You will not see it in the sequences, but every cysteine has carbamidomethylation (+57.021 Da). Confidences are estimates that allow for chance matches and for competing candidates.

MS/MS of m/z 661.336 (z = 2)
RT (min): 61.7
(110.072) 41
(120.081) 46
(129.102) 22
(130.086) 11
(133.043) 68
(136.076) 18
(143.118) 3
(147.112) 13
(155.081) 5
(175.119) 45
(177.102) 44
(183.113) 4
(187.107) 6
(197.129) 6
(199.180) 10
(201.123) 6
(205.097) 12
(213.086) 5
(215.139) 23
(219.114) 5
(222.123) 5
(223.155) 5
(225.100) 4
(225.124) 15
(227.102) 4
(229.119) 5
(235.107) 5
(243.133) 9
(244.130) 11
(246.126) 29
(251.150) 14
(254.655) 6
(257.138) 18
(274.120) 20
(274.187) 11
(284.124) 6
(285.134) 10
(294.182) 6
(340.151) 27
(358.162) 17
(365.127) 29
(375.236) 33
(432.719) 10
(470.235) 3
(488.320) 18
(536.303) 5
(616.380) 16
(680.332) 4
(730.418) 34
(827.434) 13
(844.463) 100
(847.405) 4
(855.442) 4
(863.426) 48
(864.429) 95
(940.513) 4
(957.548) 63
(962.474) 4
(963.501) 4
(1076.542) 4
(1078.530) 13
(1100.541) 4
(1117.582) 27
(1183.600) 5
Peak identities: 175.119 y1 +R, 274.187 y2 +V, 375.236 y3 +T, 488.320 y4 +I, 616.380 y5 +Q, 730.418 y6 +N, 844.463 y7 +N, 957.548 y8 +L, 1117.582 y9 +C, 205.097 b2 +GF, 365.127 b3 +C, 827.434 y7-NH3, 940.513 y8-NH3, 177.102 a2, 183.113 internal TV-H2O, 197.129 internal IT-H2O, 201.123 internal TV, 215.139 internal IT, 246.126 internal CL-CO, 274.120 internal CL, 470.235 internal LNNQ, 120.081 Imm-F, 133.043 Imm-C(cam)
Leading candidate: GFCLNNQITVR
Reliability: 99%
PTMs: only the fixed ones; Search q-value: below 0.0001; Protein match: Uncharacterized protein (A0A3Q7IS18); Residues: 226-236; Species: Solanum lycopersicum; Residues the ladder does not order: G1-F2

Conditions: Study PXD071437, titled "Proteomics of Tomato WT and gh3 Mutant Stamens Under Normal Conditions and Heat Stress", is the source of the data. This one is from Solanum lycopersicum. Stamens ground, lysed in SDT buffer, FASP tryptic digestion, nano-UPLC coupled to Q Exactive Plus orbitrap mass spectrometer. The proteins had been digested by trypsin.